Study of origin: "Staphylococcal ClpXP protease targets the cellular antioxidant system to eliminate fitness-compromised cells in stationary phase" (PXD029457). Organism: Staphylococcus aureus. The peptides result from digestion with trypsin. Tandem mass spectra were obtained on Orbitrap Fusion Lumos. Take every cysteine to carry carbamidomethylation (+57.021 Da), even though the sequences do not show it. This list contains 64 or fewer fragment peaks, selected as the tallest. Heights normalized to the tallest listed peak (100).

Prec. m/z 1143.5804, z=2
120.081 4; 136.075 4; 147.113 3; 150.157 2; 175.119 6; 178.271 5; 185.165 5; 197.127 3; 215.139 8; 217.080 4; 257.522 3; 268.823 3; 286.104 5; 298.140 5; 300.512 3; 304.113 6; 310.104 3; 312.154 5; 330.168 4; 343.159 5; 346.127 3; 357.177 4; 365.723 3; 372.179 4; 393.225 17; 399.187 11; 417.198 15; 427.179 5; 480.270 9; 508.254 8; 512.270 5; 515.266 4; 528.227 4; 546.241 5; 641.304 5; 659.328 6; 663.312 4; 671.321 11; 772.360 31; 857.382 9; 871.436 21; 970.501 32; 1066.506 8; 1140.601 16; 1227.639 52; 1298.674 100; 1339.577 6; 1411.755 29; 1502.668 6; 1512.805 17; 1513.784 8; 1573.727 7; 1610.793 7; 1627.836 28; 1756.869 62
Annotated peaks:
y1 +R	175.12
y3 +FA	393.23
y4 +D	508.25
y5 +Y	671.32
y6 +T	772.36
y7 +V	871.44
y8 +V	970.50
y9 +K[Acetyl]	1140.60
y10 +S	1227.64
y11 +A	1298.67
y12 +I	1411.76
y13 +T	1512.81
y14 +D	1627.84
y15 +E	1756.87
b2 +IT	215.14
b3 +D	330.17
b4 +S	417.20
b6 +IE	659.33
y14-NH3	1610.79
b2-H2O	197.13
b3-H2O	312.15
b4-H2O	399.19
b5-H2O	512.27
b6-H2O	641.30
b8-H2O	857.38
internal TDS-H2O	286.10
internal TDS	304.11
internal EDT	346.13
immonium F	120.08
immonium Y	136.08
Leading candidate: ITDSIEDTIASK[Acetyl]VVTYDFAR (90%)
Modifications: acetylation on K12; Chemical formula: C101H160N24O36; Cleavages seen: 17 of 19; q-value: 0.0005; Organism: Staphylococcus aureus; Order taken from the database: I1-T2, F18-A19